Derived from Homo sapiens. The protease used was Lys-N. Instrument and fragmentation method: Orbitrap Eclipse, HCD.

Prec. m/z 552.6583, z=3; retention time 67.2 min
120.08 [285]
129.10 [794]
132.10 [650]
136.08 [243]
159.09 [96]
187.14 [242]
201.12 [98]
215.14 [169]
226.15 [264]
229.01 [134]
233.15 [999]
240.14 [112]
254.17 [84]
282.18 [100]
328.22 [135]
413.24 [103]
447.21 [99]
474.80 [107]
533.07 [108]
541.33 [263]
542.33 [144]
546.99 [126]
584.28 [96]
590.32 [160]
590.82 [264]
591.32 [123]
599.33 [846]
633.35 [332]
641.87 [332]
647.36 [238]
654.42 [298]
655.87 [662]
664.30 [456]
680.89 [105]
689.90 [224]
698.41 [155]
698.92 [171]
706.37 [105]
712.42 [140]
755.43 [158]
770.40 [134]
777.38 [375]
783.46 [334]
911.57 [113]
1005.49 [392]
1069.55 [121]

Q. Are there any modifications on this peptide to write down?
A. No.

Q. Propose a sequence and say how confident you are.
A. {"KPTTIIEKNGDILTL": "99%"}

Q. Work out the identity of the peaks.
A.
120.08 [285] unknown
129.10 [794] unknown
132.10 [650] y_1
136.08 [243] unknown
159.09 [96] unknown
187.14 [242] unknown
201.12 [98] unknown
215.14 [169] y_2-H2O
226.15 [264] b_2
229.01 [134] unknown
233.15 [999] y_2
240.14 [112] unknown
254.17 [84] unknown
282.18 [100] unknown
328.22 [135] y_3-H2O
413.24 [103] int PTTI
447.21 [99] unknown
474.80 [107] unknown
533.07 [108] unknown
541.33 [263] b_5
542.33 [144] unknown
546.99 [126] precursor-NH3 3+
584.28 [96] unknown
590.32 [160] b_11-H2O 2+
590.82 [264] unknown
591.32 [123] unknown
599.33 [846] b_11 2+
633.35 [332] unknown
641.87 [332] unknown
647.36 [238] unknown
654.42 [298] b_6
655.87 [662] b_12 2+
664.30 [456] unknown
680.89 [105] unknown
689.90 [224] unknown
698.41 [155] unknown
698.92 [171] unknown
706.37 [105] unknown
712.42 [140] b_13 2+
755.43 [158] y_14-H2O 2+
770.40 [134] unknown
777.38 [375] unknown
783.46 [334] b_7
911.57 [113] unknown
1005.49 [392] unknown
1069.55 [121] unknown

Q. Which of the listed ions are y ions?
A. y1 and y2.

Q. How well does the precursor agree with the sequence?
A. The mass error is +1.5 ppm, as the calculated m/z is 552.6575.